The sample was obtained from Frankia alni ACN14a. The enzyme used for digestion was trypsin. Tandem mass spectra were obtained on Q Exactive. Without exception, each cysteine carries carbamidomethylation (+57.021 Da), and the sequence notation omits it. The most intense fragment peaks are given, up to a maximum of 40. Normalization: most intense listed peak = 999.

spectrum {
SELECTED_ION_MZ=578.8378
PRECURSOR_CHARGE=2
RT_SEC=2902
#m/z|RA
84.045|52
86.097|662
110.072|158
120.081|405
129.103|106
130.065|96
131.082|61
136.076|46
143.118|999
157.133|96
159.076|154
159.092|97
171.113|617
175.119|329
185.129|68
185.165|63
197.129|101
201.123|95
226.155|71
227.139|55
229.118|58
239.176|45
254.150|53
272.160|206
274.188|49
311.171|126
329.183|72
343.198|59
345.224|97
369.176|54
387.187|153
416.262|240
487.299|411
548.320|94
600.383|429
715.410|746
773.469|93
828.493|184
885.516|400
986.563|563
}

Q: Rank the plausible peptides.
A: AVTGLDLAAAVR
Match confidence: 99%

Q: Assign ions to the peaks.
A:
143.118: a2
715.410: y7
86.097: imm L/I
171.113: b2
986.563: y10
600.383: y6
487.299: y5
885.516: y9
175.119: y1
416.262: y4
272.160: b3
828.493: y8
159.076: int(TG)
387.187: int(TGLD)
311.171: b4-H2O
345.224: y3
157.133: int(LA-CO)
201.123: int(VT)
329.183: b4
185.129: int(LA)
131.082: int(TG-CO)
229.118: int(LD)
254.150: b3-H2O
274.188: y2

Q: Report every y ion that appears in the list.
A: y1, y2, y3, y4, y5, y6, y7, y8, y9 and y10.

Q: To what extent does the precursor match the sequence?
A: Theoretical m/z 578.8379; mass error -0.1 ppm.